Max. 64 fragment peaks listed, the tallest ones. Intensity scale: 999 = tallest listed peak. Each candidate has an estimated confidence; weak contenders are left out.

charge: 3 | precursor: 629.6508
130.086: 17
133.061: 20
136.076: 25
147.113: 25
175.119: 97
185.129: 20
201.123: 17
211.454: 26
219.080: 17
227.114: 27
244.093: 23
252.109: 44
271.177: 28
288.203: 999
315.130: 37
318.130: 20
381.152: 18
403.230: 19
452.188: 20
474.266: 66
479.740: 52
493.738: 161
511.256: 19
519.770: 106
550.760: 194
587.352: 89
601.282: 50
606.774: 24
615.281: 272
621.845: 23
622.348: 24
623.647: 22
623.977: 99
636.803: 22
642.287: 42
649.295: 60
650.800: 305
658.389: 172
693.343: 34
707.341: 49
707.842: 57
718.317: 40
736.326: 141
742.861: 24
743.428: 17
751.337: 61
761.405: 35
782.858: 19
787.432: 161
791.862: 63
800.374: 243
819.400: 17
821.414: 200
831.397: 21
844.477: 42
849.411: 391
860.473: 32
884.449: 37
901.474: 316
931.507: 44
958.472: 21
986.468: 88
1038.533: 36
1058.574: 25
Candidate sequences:
* SREFESIHNEAIADLR 0.99
Modifications: none
Monoisotopic mass: 1885.9282 Da
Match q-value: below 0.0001
From protein: Phosphoserine aminotransferase (serC, Q0KDI3)
Protein positions: 73-88
Taxon: Cupriavidus necator
Precursor neutral mass: 1885.931 Da
Peak assignments:
175.119  y1
185.129  int. AI
201.123  int. SI
227.114  b2-NH3
244.093  int. NE
252.109  int. HN
271.177  y2-NH3
288.203  y2
315.130  int. NEA
381.152  int. HNE
403.230  y3
452.188  int. HNEA
474.266  y4
493.738  b8++
511.256  y9-NH3++
519.770  y9++
550.760  b9++
587.352  y5
606.774  b10-NH3++
615.281  b10++
623.647  parent-H2O+++
623.977  parent-NH3+++
642.287  b11-NH3++
649.295  b5
650.800  b11++
658.389  y6
707.341  b12++
707.842  b12++ isotope
718.317  b6-H2O
736.326  b6
742.861  b13++
787.432  y7
791.862  b14-NH3++
800.374  b14++
821.414  a7
831.397  b7-H2O
849.411  b7
884.449  y8-NH3
901.474  y8
958.472  a8
986.468  b8
1038.533  y9

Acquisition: Sample source (organism): Cupriavidus necator H16. Recorded for this sample: strain: H16 (DSM 428); genome: GCA_000009285.2; material: whole cells; setting: chemostat steady state; medium: minimal medium, ammonium limitation (fructose carbon source); dilution rate: 0.25 per hour. Protease for the digest: trypsin. The spectra come from Q Exactive HF, and fragmentation was by HCD.